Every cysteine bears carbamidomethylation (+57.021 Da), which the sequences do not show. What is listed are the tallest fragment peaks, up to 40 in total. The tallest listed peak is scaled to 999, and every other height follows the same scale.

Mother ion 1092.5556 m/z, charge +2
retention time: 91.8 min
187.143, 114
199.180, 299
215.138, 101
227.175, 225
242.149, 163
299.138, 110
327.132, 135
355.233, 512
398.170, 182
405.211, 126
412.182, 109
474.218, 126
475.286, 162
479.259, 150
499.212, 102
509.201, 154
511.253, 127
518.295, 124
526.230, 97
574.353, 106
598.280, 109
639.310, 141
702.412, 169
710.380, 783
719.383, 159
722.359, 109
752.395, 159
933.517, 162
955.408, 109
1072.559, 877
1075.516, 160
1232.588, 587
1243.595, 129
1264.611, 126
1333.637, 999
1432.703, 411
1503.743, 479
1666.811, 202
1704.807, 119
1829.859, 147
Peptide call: ILQYYAVTCPASDQVQTVK
Estimated confidence: 99%
Modifications: only the fixed ones | Chemical formula: C97H154N24O31S | Calculated monoisotopic mass: 2183.0933 Da | Share of listed intensity explained: 69% | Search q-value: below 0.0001 | Source protein: Myosin Ic, paralog b (MYO1C, A0A671Y6T2) | Location: 195-213 | Protein's organism: Sparus aurata | Measured neutral mass: 2183.097 Da
Labelled peaks:
475.286: y4
574.353: y5
702.412: y6
1072.559: y10
1232.588: y11
1333.637: y12
1432.703: y13
1503.743: y14
1666.811: y15
1829.859: y16
227.175: b2
355.233: b3
518.295: b4
752.395: b6
199.180: a2
242.149: int(LQ)
299.138: int(YY-28)
327.132: int(YY)
398.170: int(YYA)
405.211: int(LQY)
499.212: int(PASDQ)
526.230: int(QYYA)
598.280: int(PASDQV)

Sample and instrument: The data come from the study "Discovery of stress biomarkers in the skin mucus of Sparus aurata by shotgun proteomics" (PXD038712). The sample analysed here came from Sparus aurata. Recorded for this sample: material: skin mucus; treatment: hypoxia. The enzyme used for digestion was trypsin. Recorded on Q Exactive.